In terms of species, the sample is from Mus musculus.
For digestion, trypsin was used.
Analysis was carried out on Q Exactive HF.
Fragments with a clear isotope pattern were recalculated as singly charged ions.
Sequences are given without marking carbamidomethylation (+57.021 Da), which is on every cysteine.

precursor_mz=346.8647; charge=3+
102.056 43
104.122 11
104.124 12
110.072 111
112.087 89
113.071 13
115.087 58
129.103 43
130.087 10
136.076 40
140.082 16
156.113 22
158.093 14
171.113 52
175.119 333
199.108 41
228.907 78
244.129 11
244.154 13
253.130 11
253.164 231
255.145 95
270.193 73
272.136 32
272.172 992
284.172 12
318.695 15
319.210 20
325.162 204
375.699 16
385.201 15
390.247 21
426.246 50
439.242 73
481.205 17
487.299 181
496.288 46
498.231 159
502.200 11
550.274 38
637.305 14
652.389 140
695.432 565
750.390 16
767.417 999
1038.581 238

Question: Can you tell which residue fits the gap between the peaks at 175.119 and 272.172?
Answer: That is a gap of 97.053, so it matches proline (P) (residue mass 97.053).

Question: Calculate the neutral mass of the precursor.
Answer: It is 1037.572 Da, since (m/z − 1.00728) × 3 gives that value.

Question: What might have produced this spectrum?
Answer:
  LRPERDPR | very high, 98%

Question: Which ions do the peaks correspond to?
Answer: b6 (767.417), y2 (272.172), y1 (175.119), precursor (1038.581), b2-NH3 (253.164), int. PERD (498.231), b5 (652.389), y2-NH3 (255.145), R-NH3 immonium (112.087), b2 (270.193), b4 (496.288), E immonium (102.056), int. RD (272.136), b6-NH3++ (375.699), b6-NH3 (750.390), y6++ (385.201), y1-NH3 (158.093)

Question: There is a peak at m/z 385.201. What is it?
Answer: At m/z 385.201 the ion is y6++, which denotes the last 6 residues (PERDPR), charge 2+.

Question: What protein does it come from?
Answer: Transcription intermediary factor 1-beta (Trim28, Q62318), residues 73 to 80.

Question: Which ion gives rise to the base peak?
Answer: That's b6 at m/z 767.417, in other words the first 6 residues (LRPERD), charge 1+.

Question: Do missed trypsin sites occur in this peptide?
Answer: 1 missed: after R5.